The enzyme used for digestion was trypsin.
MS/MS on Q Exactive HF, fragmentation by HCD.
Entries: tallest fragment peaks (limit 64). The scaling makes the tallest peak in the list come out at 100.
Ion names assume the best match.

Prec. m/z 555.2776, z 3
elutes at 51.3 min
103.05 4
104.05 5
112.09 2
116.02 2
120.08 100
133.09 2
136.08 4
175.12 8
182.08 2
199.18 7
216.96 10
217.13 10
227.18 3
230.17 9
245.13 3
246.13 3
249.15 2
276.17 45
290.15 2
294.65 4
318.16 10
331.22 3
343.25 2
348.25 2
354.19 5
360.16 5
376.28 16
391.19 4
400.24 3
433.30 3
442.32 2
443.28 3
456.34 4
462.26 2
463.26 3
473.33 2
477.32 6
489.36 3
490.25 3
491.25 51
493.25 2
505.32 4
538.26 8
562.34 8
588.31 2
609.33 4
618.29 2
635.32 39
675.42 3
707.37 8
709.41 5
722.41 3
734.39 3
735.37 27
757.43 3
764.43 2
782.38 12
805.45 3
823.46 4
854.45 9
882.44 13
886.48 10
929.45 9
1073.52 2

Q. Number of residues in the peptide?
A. Number of residues: 11.

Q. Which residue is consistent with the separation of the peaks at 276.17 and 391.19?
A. The gap equals 115.02 and corresponds to aspartate (D), which has a residue mass of 115.03.

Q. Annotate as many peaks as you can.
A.
- y(1) +R, 175.12
- y(2) +T, 276.17
- y(3) +D, 391.19
- y(4) +F, 538.26
- y(5) +P, 635.32
- y(5)²⁺, 318.16
- y(6) +F, 782.38
- y(7) +F, 929.45
- b(1) +[+229.1629]-T, 331.22
- b(2) +C[+57.0215], 491.25
- b(3) +P, 588.31
- b(4) +F, 735.37
- b(5) +F, 882.44
- y(5)-NH3, 618.29
- a(2), 463.26
- a(4), 707.37
- a(5), 854.45
- internal PF-CO, 217.13
- internal PF, 245.13
- internal PFD, 360.16
- imm. R-NH3, 112.09
- imm. F, 120.08
- tag ion, 230.17

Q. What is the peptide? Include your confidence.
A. [+229.1629]-TC[+57.0215]PFFFPFDTR
Estimated confidence: very high, 99%

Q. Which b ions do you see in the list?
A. b1, b2, b3, b4 and b5.

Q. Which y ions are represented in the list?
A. y1, y2, y3, y4, y5, y6 and y7.

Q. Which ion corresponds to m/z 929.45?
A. The ion y(7) gives the peak at m/z 929.45; it corresponds to the last 7 residues (FFPFDTR), charge 1+.